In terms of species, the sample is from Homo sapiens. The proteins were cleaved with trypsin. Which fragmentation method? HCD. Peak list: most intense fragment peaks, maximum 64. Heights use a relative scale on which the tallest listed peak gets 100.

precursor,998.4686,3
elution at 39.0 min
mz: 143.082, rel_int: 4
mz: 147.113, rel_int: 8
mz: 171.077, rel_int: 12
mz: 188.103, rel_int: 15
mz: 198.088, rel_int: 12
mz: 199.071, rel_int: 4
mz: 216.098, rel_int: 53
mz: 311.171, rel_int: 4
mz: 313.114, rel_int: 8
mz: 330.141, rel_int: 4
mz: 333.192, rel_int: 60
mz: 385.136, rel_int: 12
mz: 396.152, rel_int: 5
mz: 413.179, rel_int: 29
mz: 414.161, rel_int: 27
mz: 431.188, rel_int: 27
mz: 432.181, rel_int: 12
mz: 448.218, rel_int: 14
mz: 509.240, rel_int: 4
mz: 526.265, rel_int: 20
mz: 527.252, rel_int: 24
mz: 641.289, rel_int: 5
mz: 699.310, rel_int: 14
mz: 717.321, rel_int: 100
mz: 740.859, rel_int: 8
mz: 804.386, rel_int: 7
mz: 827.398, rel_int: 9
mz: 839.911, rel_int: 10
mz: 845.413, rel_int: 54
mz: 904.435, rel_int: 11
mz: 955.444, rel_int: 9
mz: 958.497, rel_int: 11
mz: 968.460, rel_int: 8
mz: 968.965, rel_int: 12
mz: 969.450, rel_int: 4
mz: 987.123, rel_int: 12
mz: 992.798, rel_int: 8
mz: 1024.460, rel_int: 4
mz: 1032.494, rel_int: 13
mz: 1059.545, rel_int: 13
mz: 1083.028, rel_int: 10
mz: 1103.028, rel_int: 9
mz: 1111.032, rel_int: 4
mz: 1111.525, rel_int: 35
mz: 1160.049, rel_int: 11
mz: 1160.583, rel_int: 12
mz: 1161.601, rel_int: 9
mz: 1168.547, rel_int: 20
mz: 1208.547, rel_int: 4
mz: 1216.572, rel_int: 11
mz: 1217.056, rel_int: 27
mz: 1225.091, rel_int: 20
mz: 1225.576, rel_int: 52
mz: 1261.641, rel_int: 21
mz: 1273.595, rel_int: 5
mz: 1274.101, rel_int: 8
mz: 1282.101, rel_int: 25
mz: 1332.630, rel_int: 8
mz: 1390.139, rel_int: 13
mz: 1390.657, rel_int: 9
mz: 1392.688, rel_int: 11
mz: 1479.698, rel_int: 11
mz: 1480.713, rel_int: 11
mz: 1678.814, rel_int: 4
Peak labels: 147.11 y1, 188.10 a2, 198.09 b2-H2O, 199.07 b2-NH3, 216.10 b2, 313.11 b3-NH3, 330.14 b3, 333.19 y2, 385.14 int(PGDD), 413.18 b4-H2O, 414.16 b4-NH3, 431.19 b4, 448.22 y3, 526.27 b5-H2O, 527.25 b5-NH3, 641.29 b6-NH3, 699.31 y6-H2O, 717.32 y6, 804.39 y14 2+, 827.40 y7-H2O, 839.91 y15 2+, 845.41 y7, 904.44 y16 2+, 958.50 y8, 968.46 y17 2+, 968.97 y17 2+ isotope, 992.80 precursor-NH3 3+, 1032.49 y18 2+, 1059.55 y9, 1111.53 y20 2+, 1160.58 y10, 1168.55 y21 2+, 1216.57 y22-H2O 2+, 1217.06 y22-NH3 2+, 1225.58 y22 2+, 1261.64 y11, 1273.60 b24 2+, 1274.10 b24 2+ isotope, 1282.10 y23 2+, 1332.63 y24 2+, 1392.69 y12, 1479.70 y13, 1480.71 y13 isotope, 1678.81 y15
Potential peptides:
- NTNTINNGTQQQ(deam)AQSMTTTIKPGDDWK [0.70]
- NTNTINNGTQQ(deam)QAQSMTTTIKPGDDWK [0.20]
Positional isomers that this scan does not fully resolve.
Protein: Probable ATP-dependent RNA helicase DDX6 (DDX6, P26196) | Species: Homo sapiens | Precursor neutral mass: 2992.384 Da